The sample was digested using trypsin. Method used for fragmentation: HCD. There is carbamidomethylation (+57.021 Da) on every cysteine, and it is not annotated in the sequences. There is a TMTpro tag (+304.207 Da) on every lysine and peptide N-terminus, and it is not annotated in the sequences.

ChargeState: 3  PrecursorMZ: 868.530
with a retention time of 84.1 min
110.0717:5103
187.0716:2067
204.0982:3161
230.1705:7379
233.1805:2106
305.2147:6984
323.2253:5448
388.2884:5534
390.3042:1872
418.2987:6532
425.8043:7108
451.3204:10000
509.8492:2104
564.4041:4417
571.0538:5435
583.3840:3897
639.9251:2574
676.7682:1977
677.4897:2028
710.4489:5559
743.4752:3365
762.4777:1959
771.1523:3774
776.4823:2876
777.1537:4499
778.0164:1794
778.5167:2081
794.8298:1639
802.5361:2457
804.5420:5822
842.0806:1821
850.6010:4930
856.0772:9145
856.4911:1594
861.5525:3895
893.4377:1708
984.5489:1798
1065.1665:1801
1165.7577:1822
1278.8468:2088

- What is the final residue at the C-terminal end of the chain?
  Asparagine (N).

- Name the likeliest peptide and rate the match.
  LKPAFIKPYGTVTAAN
Match confidence: near certain

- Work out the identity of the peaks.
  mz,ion
187.07,y2-17
204.10,y2
305.21,cleaved tag
390.30,a1
418.30,b1
425.80,b2^2
509.85,b4^2
583.38,b5^2
639.93,b6^2
850.60,b2
856.08,b7^2
861.55,internal-PAFIK
893.44,y9
1065.17,b11^2
1165.76,b5
1278.85,b6

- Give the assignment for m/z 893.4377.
  m/z 893.4377: y9, the last 9 residues (PYGTVTAAN), charge 1+.

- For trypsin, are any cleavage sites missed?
  None were missed.

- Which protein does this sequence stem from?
  Trifunctional enzyme subunit beta, mitochondrial (HADHB, P55084, Homo sapiens), residues 292 to 307.

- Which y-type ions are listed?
  y2 and y9.